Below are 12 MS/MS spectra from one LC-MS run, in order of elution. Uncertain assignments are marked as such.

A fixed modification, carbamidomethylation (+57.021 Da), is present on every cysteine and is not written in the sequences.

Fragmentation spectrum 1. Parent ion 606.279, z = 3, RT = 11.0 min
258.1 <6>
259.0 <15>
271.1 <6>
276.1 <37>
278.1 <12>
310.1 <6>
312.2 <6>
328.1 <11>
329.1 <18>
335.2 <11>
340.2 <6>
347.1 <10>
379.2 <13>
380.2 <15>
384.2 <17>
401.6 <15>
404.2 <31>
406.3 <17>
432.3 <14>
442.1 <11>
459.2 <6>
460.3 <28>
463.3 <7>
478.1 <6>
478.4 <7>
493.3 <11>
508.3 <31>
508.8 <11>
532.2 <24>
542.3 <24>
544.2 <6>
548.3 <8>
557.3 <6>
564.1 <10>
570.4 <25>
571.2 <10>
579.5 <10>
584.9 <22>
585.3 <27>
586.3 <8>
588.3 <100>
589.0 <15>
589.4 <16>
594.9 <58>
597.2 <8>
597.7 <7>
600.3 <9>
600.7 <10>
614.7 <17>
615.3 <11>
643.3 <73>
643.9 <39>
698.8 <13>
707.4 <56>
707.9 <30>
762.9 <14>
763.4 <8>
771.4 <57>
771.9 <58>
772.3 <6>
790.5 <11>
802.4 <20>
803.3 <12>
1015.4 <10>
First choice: M(ox)QQQGGRPQGGQGNMAR
How sure: 0.99
Intensity explained: 35%
From protein: Polyadenylate-binding protein (AB1Y20_007523, A0AB34IY51)
Species: Prymnesium parvum
Fragment annotation: b2-H2O at 258.1, b2 at 276.1, b7 2+ at 401.6, b3 at 404.2, y10 2+ at 508.3, b4 at 532.2, y5 at 548.3, y16 3+ at 557.3, parent-H2O 3+ at 600.3, y12 2+ at 614.7, y13 2+ at 643.3, y14 2+ at 707.4, y15 2+ at 771.9, y8 at 790.5, b7 at 802.4, b7 isotope at 803.3, y10 at 1015.4

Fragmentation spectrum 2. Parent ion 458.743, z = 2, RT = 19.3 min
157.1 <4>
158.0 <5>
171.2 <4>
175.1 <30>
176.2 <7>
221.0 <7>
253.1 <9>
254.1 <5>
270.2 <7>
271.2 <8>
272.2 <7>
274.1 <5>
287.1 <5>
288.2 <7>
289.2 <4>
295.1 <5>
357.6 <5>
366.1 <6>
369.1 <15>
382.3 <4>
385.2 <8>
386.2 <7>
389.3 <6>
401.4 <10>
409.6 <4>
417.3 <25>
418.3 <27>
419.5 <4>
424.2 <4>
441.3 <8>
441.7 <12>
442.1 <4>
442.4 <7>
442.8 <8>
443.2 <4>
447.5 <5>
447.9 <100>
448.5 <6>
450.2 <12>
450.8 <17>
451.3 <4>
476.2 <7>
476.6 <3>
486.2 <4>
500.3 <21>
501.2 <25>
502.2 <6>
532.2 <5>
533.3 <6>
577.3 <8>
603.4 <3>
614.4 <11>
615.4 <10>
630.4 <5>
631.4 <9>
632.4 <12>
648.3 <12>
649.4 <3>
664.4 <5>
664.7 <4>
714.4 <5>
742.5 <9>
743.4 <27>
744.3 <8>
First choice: REVDELR
How sure: 0.15
Other contenders: REVDEIR (confidence 0.15); anything else (confidence 0.70)
Fragment annotation (best match): y1 at 175.1, y2-NH3 at 271.2, y2 at 288.2, b3 at 385.2, y3 at 417.3, b4 at 500.3, y5-NH3 at 614.4, y5 at 631.4, a6 at 714.4, b6 at 742.5, y6-NH3 at 743.4, y6-NH3 isotope at 744.3

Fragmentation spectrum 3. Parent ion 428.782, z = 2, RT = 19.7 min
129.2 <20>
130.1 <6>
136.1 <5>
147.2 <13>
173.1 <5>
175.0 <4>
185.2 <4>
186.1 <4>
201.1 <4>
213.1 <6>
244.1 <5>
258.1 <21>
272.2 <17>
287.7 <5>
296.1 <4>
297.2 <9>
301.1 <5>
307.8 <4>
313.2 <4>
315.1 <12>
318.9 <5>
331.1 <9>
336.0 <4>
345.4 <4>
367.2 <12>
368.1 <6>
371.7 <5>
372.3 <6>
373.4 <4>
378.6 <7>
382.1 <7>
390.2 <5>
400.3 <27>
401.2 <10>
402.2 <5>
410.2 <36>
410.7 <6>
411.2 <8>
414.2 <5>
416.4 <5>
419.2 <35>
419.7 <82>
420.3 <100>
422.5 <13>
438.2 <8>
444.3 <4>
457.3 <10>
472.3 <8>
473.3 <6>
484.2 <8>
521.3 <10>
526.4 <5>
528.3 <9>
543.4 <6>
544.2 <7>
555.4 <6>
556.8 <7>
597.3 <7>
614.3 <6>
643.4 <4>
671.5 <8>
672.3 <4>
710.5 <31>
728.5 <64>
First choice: KGQVIALK
How sure: 0.99
Intensity explained: 37%
From protein: cGMP-dependent protein kinase (AB1Y20_009319, A0AB34K408)
Species: Prymnesium parvum
Fragment annotation: y1-H2O at 129.2, y1 at 147.2, b2 at 186.1, y5 2+ at 272.2, b3-H2O at 296.1, b3-NH3 at 297.2, y3-H2O at 313.2, y3 at 331.1, parent-H2O 2+ at 419.7, y4 at 444.3, y5 at 543.4, b6 at 597.3, y6 at 671.5, y6 isotope at 672.3, b7 at 710.5, y7 at 728.5

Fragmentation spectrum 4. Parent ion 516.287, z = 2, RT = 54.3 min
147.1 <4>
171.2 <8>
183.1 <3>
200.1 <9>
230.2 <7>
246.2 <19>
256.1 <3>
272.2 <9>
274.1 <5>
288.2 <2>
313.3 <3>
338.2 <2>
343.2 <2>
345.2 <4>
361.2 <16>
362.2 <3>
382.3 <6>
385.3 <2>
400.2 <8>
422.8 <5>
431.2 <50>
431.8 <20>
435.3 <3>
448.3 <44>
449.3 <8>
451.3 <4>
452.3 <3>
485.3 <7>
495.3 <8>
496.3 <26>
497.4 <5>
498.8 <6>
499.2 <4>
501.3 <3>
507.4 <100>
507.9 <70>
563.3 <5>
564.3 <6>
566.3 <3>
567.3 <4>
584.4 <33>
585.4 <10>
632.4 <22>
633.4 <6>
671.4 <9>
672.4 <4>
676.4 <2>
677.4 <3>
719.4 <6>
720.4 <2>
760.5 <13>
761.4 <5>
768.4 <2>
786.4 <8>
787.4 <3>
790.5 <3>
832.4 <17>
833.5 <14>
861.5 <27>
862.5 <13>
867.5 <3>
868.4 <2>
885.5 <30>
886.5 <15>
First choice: GITQIASDVK
How sure: 0.99
Intensity explained: 71%
From protein: Acetyltransferase component of pyruvate dehydrogenase complex (AB1Y20_005809, A0AB34J0U7)
Species: Prymnesium parvum
Fragment annotation: y1 at 147.1, b2 at 171.2, y2 at 246.2, b3 at 272.2, y3-H2O at 343.2, y3 at 361.2, y3 isotope at 362.2, b4-H2O at 382.3, b4 at 400.2, y8 2+ or y4-NH3 at 431.2, y4 at 448.3, y4 isotope at 449.3, a5 at 485.3, b5-H2O at 495.3, b5-NH3 at 496.3, b5-NH3 isotope at 497.4, y5-H2O at 501.3, parent-H2O 2+ at 507.4, b6-H2O at 566.3, b6-NH3 at 567.3, b6 at 584.4, b6 isotope at 585.4, y6 at 632.4, y6 isotope at 633.4, b7 at 671.4, b7 isotope at 672.4, y7 at 760.5, y7 isotope at 761.4, b8-H2O at 768.4, b8 at 786.4, b8 isotope at 787.4, y8 at 861.5, y8 isotope at 862.5, b9-H2O at 867.5, b9 at 885.5, b9 isotope at 886.5

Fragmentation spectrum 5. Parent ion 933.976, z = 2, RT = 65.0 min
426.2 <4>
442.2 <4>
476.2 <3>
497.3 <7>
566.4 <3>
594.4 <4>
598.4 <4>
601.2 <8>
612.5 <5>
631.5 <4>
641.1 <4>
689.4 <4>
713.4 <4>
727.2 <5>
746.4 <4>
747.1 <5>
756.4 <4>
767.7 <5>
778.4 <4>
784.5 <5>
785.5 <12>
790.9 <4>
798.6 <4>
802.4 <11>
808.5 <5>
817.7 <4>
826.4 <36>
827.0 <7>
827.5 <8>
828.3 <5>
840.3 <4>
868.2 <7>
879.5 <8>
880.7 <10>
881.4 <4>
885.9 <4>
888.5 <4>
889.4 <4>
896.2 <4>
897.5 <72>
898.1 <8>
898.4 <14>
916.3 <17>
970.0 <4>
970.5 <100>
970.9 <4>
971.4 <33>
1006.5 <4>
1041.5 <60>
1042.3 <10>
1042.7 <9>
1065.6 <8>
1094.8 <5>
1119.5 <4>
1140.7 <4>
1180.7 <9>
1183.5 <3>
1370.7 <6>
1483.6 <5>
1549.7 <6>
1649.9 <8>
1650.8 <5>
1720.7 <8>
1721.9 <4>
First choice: VAAAALDDVAPAGGGGDAAVAK
How sure: 0.90
Intensity explained: 57%
From protein: N-alpha-acetyltransferase 35, NatC auxiliary subunit (AB1Y20_005798, A0AB34IZW0)
Species: Prymnesium parvum
Fragment annotation: y5-NH3 at 442.2, b6 at 497.3, b7-H2O at 594.4, y7 at 631.5, y10-NH3 at 785.5, a9 at 798.6, y10 at 802.4, b9-H2O at 808.5, b9 at 826.4, b10-H2O at 879.5, b10 at 897.5, y12 at 970.5, y13 at 1041.5, b12 at 1065.6, y14 at 1140.7, y16 at 1370.7, b20 at 1649.9, b20 isotope at 1650.8, b21 at 1720.7

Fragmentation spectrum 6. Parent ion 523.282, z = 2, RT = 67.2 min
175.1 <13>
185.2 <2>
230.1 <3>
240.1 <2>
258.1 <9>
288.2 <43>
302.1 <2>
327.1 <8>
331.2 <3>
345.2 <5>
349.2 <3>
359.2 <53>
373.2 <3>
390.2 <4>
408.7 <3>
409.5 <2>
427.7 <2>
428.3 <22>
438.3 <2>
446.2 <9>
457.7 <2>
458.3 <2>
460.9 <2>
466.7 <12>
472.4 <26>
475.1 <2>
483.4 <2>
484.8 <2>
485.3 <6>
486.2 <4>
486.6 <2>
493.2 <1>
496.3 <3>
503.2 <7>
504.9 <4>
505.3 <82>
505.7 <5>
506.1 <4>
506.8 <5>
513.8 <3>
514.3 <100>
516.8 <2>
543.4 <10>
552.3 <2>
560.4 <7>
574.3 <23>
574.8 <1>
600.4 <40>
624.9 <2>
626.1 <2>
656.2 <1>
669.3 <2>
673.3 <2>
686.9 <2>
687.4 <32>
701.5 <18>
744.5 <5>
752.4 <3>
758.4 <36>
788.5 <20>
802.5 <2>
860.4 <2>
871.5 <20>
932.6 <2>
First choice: (ac)-AGSSTGALALR
How sure: 0.99
Intensity explained: 74%
From protein: NADH dehydrogenase [ubiquinone] 1 alpha subcomplex subunit 6 (AB1Y20_002291, A0AB34J8R1)
Species: Prymnesium parvum
Fragment annotation: y1 at 175.1, a3 at 230.1, b3 at 258.1, y2 at 288.2, b4-H2O at 327.1, b4 at 345.2, y3 at 359.2, b5-H2O at 428.3, y9 2+ at 438.3, b5 at 446.2, y10 2+ at 466.7, y4 at 472.4, b6-H2O at 485.3, b6 at 503.2, parent-H2O 2+ at 514.3, y5 at 543.4, b7 at 574.3, y6 at 600.4, b8 at 687.4, y7 at 701.5, b9 at 758.4, y8 at 788.5, b10 at 871.5

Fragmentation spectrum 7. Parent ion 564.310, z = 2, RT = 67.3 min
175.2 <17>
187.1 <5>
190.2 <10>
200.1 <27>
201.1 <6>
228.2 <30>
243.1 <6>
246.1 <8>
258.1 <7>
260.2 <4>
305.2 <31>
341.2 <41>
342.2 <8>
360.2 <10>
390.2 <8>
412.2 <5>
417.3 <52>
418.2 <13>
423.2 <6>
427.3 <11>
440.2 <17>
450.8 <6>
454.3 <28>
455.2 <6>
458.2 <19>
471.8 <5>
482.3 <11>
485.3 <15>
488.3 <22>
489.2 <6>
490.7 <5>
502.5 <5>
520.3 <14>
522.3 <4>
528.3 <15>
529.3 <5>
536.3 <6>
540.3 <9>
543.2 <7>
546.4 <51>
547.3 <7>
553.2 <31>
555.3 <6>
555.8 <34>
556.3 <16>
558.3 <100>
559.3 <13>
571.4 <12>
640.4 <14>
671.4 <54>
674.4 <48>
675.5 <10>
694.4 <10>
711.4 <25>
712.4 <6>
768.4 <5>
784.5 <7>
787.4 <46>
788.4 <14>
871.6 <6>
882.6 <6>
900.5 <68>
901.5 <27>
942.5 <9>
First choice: NILLDAAGNAR
How sure: 0.99
Intensity explained: 52%
From protein: Protein kinase domain-containing protein (AB1Y20_020725, A0AB34JY93)
Species: Prymnesium parvum
Fragment annotation: y1 at 175.2, a2 at 200.1, b2 at 228.2, y2 at 246.1, b3 at 341.2, y3 at 360.2, y4 at 417.3, y4 isotope at 418.2, y9 2+ at 450.8, b4 at 454.3, b4 isotope at 455.2, y5 at 488.3, y5 isotope at 489.2, parent-H2O 2+ at 555.8, y6 at 559.3, b6 at 640.4, y7 at 674.4, y7 isotope at 675.5, b7-NH3 at 694.4, b7 at 711.4, b7 isotope at 712.4, b8 at 768.4, y8 at 787.4, y8 isotope at 788.4, y9 at 900.5, y9 isotope at 901.5

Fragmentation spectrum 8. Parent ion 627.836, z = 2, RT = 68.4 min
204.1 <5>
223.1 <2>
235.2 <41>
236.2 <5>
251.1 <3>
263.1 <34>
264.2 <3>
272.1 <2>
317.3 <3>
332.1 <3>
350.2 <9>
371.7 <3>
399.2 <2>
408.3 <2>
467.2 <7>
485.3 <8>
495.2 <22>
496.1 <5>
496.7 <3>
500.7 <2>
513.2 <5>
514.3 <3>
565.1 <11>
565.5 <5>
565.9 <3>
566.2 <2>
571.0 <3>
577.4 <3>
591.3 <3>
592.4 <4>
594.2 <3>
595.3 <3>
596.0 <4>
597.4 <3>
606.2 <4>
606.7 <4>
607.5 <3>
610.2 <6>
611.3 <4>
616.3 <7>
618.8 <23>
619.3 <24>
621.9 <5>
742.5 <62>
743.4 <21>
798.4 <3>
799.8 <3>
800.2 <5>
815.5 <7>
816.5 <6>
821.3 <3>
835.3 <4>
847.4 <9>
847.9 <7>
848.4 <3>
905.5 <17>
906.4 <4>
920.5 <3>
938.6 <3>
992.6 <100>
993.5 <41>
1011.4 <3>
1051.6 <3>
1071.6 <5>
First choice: YVSYPTQVLGK
How sure: 0.99
Intensity explained: 70%
From protein: Solute carrier family 35 member B1 (AB1Y20_001187, A0AB34KCV3)
Species: Prymnesium parvum
Fragment annotation: y2 at 204.1, a2 at 235.2, b2 at 263.1, y3 at 317.3, b3-H2O at 332.1, b3 at 350.2, y7 2+ at 371.7, a4 at 485.3, b4-H2O at 495.2, b4-H2O isotope at 496.1, b4 at 513.2, b5-H2O at 592.4, b5 at 610.2, parent-H2O 2+ at 618.8, y7 at 742.5, y7 isotope at 743.4, b7-H2O at 821.3, y8 at 905.5, y8 isotope at 906.4, b8-H2O at 920.5, b8 at 938.6, y9 at 992.6, y9 isotope at 993.5, b9 at 1051.6

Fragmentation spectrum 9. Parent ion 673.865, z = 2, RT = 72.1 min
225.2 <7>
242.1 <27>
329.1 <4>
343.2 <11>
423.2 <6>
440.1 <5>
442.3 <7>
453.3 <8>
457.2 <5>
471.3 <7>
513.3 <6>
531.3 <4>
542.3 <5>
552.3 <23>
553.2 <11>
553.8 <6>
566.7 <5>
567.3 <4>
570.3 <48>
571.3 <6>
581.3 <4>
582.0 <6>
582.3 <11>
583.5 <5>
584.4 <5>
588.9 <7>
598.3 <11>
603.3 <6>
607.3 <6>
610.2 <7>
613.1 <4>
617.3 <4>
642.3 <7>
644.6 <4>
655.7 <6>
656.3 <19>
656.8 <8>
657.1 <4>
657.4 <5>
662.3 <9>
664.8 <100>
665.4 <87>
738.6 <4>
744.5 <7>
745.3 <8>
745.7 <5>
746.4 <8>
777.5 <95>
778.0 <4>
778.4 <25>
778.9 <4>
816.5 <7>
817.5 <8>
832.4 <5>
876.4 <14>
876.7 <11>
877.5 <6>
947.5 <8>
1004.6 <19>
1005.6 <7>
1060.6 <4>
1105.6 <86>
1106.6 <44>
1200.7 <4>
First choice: LQTGAVPASVFEK
How sure: 0.99
Intensity explained: 60%
From protein: Sec16 Sec23-binding domain-containing protein (AB1Y20_015394, A0AB34K0E0)
Species: Prymnesium parvum
Fragment annotation: b2-NH3 at 225.2, b2 at 242.1, b3 at 343.2, y3 at 423.2, b5-H2O at 453.3, b5 at 471.3, b6-H2O at 552.3, b6-H2O isotope at 553.2, b6 at 570.3, b6 isotope at 571.3, y12 2+ at 617.3, y6-H2O at 662.3, parent-H2O 2+ at 664.8, y7 at 777.5, y8 at 876.4, y9 at 947.5, y10 at 1004.6, y10 isotope at 1005.6, y11 at 1105.6, y11 isotope at 1106.6, b12 at 1200.7

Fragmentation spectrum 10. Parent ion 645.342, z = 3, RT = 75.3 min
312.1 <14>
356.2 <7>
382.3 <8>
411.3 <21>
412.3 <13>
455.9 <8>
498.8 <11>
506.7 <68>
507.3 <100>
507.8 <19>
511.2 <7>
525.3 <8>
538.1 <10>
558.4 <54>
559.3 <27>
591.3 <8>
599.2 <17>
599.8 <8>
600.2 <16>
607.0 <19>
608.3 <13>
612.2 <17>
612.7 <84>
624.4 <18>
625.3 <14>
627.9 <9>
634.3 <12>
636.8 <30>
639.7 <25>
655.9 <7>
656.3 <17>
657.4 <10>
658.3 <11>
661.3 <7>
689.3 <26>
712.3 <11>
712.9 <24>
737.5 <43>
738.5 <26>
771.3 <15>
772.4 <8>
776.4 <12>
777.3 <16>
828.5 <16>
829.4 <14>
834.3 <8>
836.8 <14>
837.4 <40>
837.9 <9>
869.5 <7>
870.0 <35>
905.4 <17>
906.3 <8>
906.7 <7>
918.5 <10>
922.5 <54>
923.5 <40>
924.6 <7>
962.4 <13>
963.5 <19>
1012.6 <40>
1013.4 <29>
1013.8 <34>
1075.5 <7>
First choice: VPANEIIGQPSGNVFVHR
How sure: 0.99
Intensity explained: 47%
From protein: Carbonic anhydrase (AB1Y20_018854, A0AB34JPN4)
Species: Prymnesium parvum
Fragment annotation: y2 at 312.1, b4 at 382.3, y3 at 411.3, y9 2+ at 507.3, b5 at 511.2, y4 at 558.4, y4 isotope at 559.3, y17 3+ at 612.7, b6 at 624.4, y12 2+ at 655.9, y5 at 657.4, y13 2+ at 712.3, b7 at 737.5, b7 isotope at 738.5, b8-H2O at 776.4, y7 at 828.5, y16 2+ at 869.5, b9 at 922.5, b9 isotope at 923.5, y9 at 1012.6, y9 isotope at 1013.4

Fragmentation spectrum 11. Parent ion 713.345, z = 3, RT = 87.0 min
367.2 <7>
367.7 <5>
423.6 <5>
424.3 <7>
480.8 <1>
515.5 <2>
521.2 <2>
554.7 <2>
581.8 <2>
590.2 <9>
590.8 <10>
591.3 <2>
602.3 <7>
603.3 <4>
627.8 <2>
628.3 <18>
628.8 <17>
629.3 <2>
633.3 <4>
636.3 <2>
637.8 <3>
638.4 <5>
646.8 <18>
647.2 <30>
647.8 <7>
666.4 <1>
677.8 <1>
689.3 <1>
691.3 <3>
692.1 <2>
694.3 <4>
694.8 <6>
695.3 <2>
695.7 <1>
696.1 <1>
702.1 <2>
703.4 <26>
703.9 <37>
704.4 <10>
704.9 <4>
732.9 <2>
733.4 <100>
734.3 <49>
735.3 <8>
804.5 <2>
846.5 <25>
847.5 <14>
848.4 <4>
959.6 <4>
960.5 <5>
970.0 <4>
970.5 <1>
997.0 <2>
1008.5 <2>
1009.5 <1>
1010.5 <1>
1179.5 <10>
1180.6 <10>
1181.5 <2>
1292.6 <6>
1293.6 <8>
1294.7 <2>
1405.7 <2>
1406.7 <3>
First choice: SLESGKFDEDAILPDGSVMK
How sure: 0.90
Intensity explained: 58%
From protein: Enoyl-[acyl-carrier-protein] reductase (NADH) (AB1Y20_005054, A0AB34J283)
Species: Prymnesium parvum
Fragment annotation: y7 2+ at 367.2, b11 2+ at 590.8, b6 at 602.3, y12-H2O 2+ at 628.8, b12 2+ at 647.2, b13-H2O 2+ at 694.3, b13 2+ at 703.4, y7 at 733.4, y7 isotope at 734.3, y8 at 846.5, y8 isotope at 847.5, y9 at 959.6, y18-H2O 2+ at 960.5, b11 at 1179.5, b12 at 1292.6, b13 at 1405.7

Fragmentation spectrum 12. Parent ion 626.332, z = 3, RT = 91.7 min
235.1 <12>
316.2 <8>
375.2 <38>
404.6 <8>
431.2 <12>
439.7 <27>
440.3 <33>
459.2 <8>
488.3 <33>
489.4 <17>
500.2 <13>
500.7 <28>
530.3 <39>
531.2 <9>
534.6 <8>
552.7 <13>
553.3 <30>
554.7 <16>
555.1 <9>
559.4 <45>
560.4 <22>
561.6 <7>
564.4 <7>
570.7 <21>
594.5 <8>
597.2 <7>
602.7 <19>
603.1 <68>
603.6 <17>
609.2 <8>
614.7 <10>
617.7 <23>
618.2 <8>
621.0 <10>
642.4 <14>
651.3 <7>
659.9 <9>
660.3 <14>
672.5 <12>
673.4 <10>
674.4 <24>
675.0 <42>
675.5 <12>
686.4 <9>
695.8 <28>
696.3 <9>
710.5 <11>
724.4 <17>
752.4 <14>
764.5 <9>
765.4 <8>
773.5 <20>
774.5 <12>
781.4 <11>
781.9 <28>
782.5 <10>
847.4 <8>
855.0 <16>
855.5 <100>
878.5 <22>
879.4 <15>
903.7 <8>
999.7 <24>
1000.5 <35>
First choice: APFDVPHNPETLALISR
How sure: 0.99
Intensity explained: 47%
From protein: Uncharacterized protein (AB1Y20_007314, A0AB34IUG3)
Species: Prymnesium parvum
Fragment annotation: b3 at 316.2, y3 at 375.2, b4 at 431.2, b8 2+ at 439.7, y4 at 488.3, y9 2+ at 500.2, b5 at 530.3, b5 isotope at 531.2, b10 2+ at 552.7, y5 at 559.4, y5 isotope at 560.4, b11-H2O 2+ at 594.5, b11 2+ or y16 3+ at 603.1, b12 2+ at 660.3, y6 at 672.5, y12 2+ at 674.4, b13-H2O 2+ at 686.4, y13 2+ at 724.4, b14 2+ at 752.4, b7 at 764.5, y7 at 773.5, y7 isotope at 774.5, y14 2+ at 781.4, y15 2+ at 855.0, b8 at 878.5, b8 isotope at 879.4, y16 2+ at 903.7, y9 at 999.7

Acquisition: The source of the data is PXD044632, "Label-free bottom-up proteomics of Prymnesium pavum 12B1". Sample origin: Prymnesium parvum. Bottom-up label-free proteomics of the haptophyte alga Prymnesium parvum strain 12B1, aimed at finding tryptic peptides that confirm expression of the putative giant PKZILLA polyketide synthase proteins. One cell pellet was digested and injected three times as technical replicates. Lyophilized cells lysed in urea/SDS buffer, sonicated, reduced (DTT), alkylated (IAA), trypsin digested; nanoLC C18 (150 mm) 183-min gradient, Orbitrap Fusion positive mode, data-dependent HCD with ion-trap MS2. Sample details: strain: 12B1; material: lyophilized cell pellet; extract: tryptic peptides (urea/SDS lysate). Enzyme used for proteolysis: trypsin. Instrument: Orbitrap Fusion (fragmentation by CID). Fragment masses are of low resolution, good to about 0.5 m/z.